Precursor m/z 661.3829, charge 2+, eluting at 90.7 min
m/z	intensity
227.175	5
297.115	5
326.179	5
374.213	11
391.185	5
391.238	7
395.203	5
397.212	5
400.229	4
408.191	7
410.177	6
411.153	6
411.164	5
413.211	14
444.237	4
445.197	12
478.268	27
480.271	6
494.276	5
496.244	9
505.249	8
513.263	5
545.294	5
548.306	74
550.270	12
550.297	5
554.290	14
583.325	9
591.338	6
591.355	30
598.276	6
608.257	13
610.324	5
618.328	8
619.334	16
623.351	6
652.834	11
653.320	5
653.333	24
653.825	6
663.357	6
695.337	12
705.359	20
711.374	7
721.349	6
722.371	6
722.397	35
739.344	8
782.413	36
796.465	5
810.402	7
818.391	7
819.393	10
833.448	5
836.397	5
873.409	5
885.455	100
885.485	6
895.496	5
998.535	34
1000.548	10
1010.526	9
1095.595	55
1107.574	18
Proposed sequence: LIPLYMLSMIK
Confidence in the match: favoured
Other candidates: LLPLYMLSMIK [outside chance]
The I/L forms fit the peaks equally well.
Peak labels, assuming the first: 227.175: b2; 374.213: y3-NH3; 391.238: y3; 478.268: y4; 505.249: PLYM internal; 548.306: y9 2+; 591.355: y5; 705.359: y6-NH3; 722.397: y6; 885.455: y7; 998.535: y8; 1095.595: y9

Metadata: The sample was obtained from Adineta vaga. Experimental condition: material: whole animal soluble protein extract. The protease used was trypsin. Acquired on timsTOF Pro.